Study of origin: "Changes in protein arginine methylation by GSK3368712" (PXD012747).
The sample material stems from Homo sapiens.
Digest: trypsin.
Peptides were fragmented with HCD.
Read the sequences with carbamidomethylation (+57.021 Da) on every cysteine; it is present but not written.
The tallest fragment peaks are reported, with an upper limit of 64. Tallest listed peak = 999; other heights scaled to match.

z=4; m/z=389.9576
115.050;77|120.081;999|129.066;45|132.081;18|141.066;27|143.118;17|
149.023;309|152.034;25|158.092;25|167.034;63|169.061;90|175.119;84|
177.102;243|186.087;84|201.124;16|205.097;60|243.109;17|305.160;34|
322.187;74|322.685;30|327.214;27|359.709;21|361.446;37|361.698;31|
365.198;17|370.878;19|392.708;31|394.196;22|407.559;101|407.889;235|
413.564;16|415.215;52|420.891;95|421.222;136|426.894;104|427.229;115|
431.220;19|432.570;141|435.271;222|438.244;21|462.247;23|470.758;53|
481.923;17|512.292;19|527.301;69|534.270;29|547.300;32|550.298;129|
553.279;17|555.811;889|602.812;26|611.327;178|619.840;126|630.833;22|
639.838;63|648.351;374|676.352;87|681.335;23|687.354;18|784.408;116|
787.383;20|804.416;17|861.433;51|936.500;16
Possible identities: {"GGFGQGIRPHDIFR": "99%"}
Formula: C70H105N23O18; Matched intensity: 69%; Bond coverage: 12 of 13; From protein: Protein virilizer homolog (VIRMA, Q69YN4); Order not shown by the fragments: none
Fragment annotation:
- 175.119: y1
- 322.187: y2
- 435.271: y3
- 550.298: y4
- 687.354: y5
- 784.408: y6
- 392.708: y6^2+
- 470.758: y7^2+
- 527.301: y8^2+
- 555.811: y9^2+
- 370.878: y9^3+
- 619.840: y10^2+
- 413.564: y10^3+
- 648.351: y11^2+
- 432.570: y11^3+
- 361.446: y12^4+
- 115.050: b2
- 158.092: y1-NH3
- 305.160: y2-NH3
- 462.247: y7-NH3^2+
- 547.300: y9-NH3^2+
- 611.327: y10-NH3^2+
- 639.838: y11-NH3^2+
- 177.102: internal-GF-CO
- 186.087: internal-GQ
- 205.097: internal-GF
- 243.109: internal-GQG
- 327.214: internal-GIR
- 120.081: immonium F
- 361.698: y12^4+ isotope